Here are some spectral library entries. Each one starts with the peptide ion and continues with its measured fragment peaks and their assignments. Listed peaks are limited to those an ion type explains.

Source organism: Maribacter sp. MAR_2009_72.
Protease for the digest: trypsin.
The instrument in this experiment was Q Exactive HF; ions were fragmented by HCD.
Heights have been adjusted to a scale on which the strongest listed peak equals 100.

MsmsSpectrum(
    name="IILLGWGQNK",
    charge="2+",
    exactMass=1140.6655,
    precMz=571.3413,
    peaks={86.097: (100, "imm(L/I)"), 199.180: (82, "a2"), 227.175: (66, "b2"), 689.336: (42, "y6"), 915.504: (32, "y8"), 802.419: (25, "y7"), 340.259: (18, "b3"), 446.236: (16, "y4"), 632.312: (9, "y5"), 261.156: (7, "y2"), 129.102: (5, "y1-18"), 284.197: (4, "internal-LLG"), 372.184: (3, "y3-17"), 244.107: (2, "internal-GW"), 672.307: (2, "y6-17"), 101.071: (2, "imm(Q)"), 389.215: (2, "y3"), 159.091: (2, "imm(W)"), 84.081: (2, "imm(K-17)"), 371.202: (2, "y3-18"), 470.279: (2, "internal-LLGW"), 898.478: (2, "y8-17"), 244.131: (2, "y2-17"), 1028.582: (2, "y9"), 216.113: (2, "internal-GW-28"), 186.087: (1, "internal-GQ"), 87.055: (1, "imm(N)")}
)
Est. probability: 99%

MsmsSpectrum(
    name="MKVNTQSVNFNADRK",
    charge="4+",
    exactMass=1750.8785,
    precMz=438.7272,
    peaks={129.102: (100, "y1-18"), 159.112: (72, "internal-SV-28"), 603.319: (62, "y5"), 864.429: (58, "y7"), 489.277: (53, "y4"), 750.385: (40, "y6"), 525.770: (39, "y9^2"), 432.720: (38, "y7^2"), 303.214: (35, "y2"), 234.122: (26, "internal-NF-28"), 847.404: (23, "y7-17"), 187.107: (23, "internal-SV"), 147.112: (22, "y1"), 586.293: (20, "y5-17"), 214.117: (17, "internal-VN"), 418.238: (16, "y3"), 375.697: (15, "y6^2"), 475.228: (15, "internal-VNFN"), 581.290: (15, "y10-17^2"), 260.143: (13, "b2"), 130.086: (13, "y1-17"), 301.150: (10, "internal-SVN"), 359.209: (9, "b3"), 262.119: (9, "internal-NF"), 473.253: (8, "b4"), 556.289: (8, "b5-18"), 471.264: (8, "y4-18"), 733.365: (8, "y6-17"), 424.206: (8, "y7-17^2")}
)
Est. probability: 99%

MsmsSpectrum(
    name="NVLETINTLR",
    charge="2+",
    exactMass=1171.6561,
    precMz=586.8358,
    peaks={186.124: (100, "a2"), 959.551: (66, "y8"), 86.097: (43, "imm(L/I)"), 846.466: (42, "y7"), 214.119: (41, "b2"), 717.425: (31, "y6"), 327.203: (12, "b3"), 175.119: (11, "y1"), 503.295: (11, "y4"), 616.377: (9, "y5"), 84.045: (7, "imm(E-18)"), 828.455: (5, "y7-18"), 102.055: (5, "imm(E)"), 243.134: (5, "internal-LE"), 215.139: (5, "internal-TI"), 185.164: (4, "internal-VL-28"), 87.055: (3, "a1"), 941.536: (3, "y8-18"), 829.444: (3, "y7-17"), 213.160: (3, "internal-VL"), 486.268: (3, "y4-17"), 288.202: (2, "y2")}
)
Est. probability: 99%

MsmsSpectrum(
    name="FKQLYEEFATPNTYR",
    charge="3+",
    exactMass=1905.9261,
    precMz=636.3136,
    peaks={650.325: (100, "y5"), 751.373: (30, "y6"), 325.667: (29, "y5^2"), 822.410: (26, "y7"), 136.076: (24, "imm(Y)"), 553.273: (17, "y4"), 938.461: (12, "b7"), 804.398: (12, "y7-18"), 175.119: (11, "y1"), 969.475: (9, "y8"), 293.113: (8, "internal-YE"), 276.170: (8, "b2"), 951.470: (8, "y8-18"), 633.299: (7, "y5-17"), 376.192: (6, "y6^2"), 439.231: (6, "y3"), 404.230: (5, "b3"), 242.150: (4, "internal-QL"), 1080.510: (4, "y9-18"), 317.153: (4, "y5-17^2"), 402.706: (4, "y7-18^2"), 517.312: (4, "b4"), 265.118: (4, "internal-TY"), 809.410: (4, "b6"), 1085.543: (4, "b8"), 259.093: (4, "internal-EE"), 422.154: (4, "internal-YEE"), 1156.566: (3, "b9"), 680.367: (3, "b5"), 536.246: (3, "y4-17"), 214.155: (3, "internal-QL-28"), 219.113: (3, "internal-FA"), 405.214: (3, "b6^2"), 212.103: (3, "internal-PN")}
)
Est. probability: 99%